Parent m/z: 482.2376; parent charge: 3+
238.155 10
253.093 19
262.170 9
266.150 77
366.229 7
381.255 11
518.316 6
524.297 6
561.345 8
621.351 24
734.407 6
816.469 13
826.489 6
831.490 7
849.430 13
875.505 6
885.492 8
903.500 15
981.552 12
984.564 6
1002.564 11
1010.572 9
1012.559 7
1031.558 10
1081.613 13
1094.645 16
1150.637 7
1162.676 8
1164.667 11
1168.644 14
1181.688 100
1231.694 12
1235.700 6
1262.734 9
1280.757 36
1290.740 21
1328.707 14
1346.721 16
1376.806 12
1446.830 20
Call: DHIK[Label:2H(4)]DS[Phospho]FHSLR[Label:13C(6)]
Estimated confidence: 0.99
Molecular formula: C53[13C]6H88[2H]4N19O21P
Calculated monoisotopic mass: 1443.6905 Da
Error: +0.3 ppm
Intensity explained: 15%
Bonds covered: 3 of 10
Order taken from the database: D1-H2, I3-F7, S9-R11
Assigned peaks:
238.155 10 ?
253.093 19 b2
262.170 9 ?
266.150 77 ?
366.229 7 ?
381.255 11 y3
518.316 6 y4
524.297 6 ?
561.345 8 ?
621.351 24 ?
734.407 6 y6-H3PO4
816.469 13 ?
826.489 6 ?
831.490 7 ?
849.430 13 y7-H3PO4
875.505 6 ?
885.492 8 ?
903.500 15 ?
981.552 12 y8-H3PO4
984.564 6 ?
1002.564 11 ?
1010.572 9 ?
1012.559 7 ?
1031.558 10 ?
1081.613 13 ?
1094.645 16 y9-H3PO4
1150.637 7 ?
1162.676 8 ?
1164.667 11 ?
1168.644 14 ?
1181.688 100 ?
1231.694 12 y10-H3PO4
1235.700 6 ?
1262.734 9 ?
1280.757 36 ?
1290.740 21 ?
1328.707 14 ?
1346.721 16 ?
1376.806 12 ?
1446.830 20 ?

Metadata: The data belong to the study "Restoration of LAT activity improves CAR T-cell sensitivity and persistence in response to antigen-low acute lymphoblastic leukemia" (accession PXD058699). The sample is from Homo sapiens. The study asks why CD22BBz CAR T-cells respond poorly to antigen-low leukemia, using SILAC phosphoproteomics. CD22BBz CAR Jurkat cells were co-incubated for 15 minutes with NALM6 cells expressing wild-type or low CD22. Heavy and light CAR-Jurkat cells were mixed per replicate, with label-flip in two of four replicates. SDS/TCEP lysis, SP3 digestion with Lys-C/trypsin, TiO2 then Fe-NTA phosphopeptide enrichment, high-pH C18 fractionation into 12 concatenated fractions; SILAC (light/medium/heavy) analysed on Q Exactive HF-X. The sample was digested using trypsin. Acquisition instrument: Q Exactive HF-X. Where isotope peaks gave a fragment's charge, it was converted to its singly charged m/z.